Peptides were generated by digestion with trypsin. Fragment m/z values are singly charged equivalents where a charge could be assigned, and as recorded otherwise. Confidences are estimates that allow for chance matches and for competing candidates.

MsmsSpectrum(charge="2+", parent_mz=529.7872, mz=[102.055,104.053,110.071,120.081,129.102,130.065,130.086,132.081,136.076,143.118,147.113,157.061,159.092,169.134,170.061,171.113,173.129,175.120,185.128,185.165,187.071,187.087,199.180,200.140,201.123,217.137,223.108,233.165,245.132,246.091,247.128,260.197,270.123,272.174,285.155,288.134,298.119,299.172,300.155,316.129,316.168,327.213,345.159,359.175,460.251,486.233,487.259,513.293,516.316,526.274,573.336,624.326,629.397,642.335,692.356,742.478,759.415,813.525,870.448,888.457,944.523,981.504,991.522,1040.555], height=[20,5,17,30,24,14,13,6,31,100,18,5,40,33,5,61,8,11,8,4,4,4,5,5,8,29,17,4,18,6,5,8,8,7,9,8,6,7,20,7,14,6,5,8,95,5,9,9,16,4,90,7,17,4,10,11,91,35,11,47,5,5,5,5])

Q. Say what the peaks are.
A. 247.13 [y2 +ID] | 460.25 [y4 +GR] | 573.34 [y5 +I] | 759.42 [y6 +W] | 888.46 [y7 +E] | 171.11 [b2 +GL] | 300.16 [b3 +E] | 486.23 [b4 +W] | 870.45 [y7-H2O] | 143.12 [a2] | 288.13 [int EW-CO] | 298.12 [int EW-H2O] | 316.13 [int EW] | 327.21 [int IGR] | 513.29 [int WIGR] | 102.06 [Imm-E] | 159.09 [Imm-W]

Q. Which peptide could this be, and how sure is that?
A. GLEWIGRID
Match confidence: confident, 99%